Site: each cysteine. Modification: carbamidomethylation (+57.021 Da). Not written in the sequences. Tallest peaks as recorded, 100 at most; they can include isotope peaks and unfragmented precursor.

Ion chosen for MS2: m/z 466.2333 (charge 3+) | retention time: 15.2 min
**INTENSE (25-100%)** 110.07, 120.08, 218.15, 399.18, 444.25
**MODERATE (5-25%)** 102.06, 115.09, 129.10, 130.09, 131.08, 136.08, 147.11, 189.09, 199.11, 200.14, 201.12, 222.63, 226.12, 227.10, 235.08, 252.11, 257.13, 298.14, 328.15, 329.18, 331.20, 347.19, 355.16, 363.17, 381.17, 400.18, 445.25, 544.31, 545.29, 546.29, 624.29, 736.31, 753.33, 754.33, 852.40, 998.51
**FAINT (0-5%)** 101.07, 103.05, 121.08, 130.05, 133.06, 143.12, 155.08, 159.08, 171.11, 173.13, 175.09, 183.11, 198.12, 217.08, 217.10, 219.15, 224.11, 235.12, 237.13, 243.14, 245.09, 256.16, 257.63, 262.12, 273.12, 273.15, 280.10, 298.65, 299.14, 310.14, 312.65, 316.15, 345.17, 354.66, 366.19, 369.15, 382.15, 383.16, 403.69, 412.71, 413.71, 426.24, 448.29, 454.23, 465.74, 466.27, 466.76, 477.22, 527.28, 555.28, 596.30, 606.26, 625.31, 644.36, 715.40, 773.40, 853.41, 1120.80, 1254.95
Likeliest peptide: FNHPQEVTPEAK (confidence 0.99)
Modified residues: none
Chemical formula: C62H93N17O20
Theoretical neutral mass: 1395.6783 Da
Matched intensity: 80%
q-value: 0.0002
Marked peaks: imm(Q) (101.07); imm(E) (102.06); imm(H) (110.07); imm(F) (120.08); imm(F) M+1 (121.08); y1-H2O (129.10); y1-NH3 (130.09); y1 (147.11); int TP-CO (171.11); int PQ-CO (198.12); int TP (199.11); y2-H2O (200.14); y2-NH3 (201.12); y2 (218.15); y2 M+1 (219.15); y4²⁺ (222.63); int NH-CO (224.11); int PQ (226.12); int PE (227.10); int HP (235.12); b2-NH3 (245.09); int NH (252.11); b2 (262.12); y5²⁺ (273.15); int PEA (298.14); int PEA M+1 (299.14); int TPE-H2O (310.14); b5²⁺ (312.65); int TPE (328.15); y3-H2O (329.18); y3 (347.19); int PQE (355.16); int HPQ (363.17); b3-H2O (381.17); b3-NH3 (382.15); b3 (399.18); b3 M+1 (400.18); y4-H2O (426.24); y4 (444.25); y4 M+1 (445.25); int PQEV (454.23); b8²⁺ (477.22); y5-H2O (527.28); y5 (545.29); y5 M+1 (546.29); int PQEVT (555.28); b5 (624.29); y11²⁺ (625.31); y6 (644.36); b6-NH3 (736.31); b6 (753.33); b6 M+1 (754.33); y7 (773.40); b7 (852.40); b7 M+1 (853.41); y9 (998.51)

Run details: Protease for the digest: trypsin. MS2 spectra: HCD, acquired on Q Exactive HF.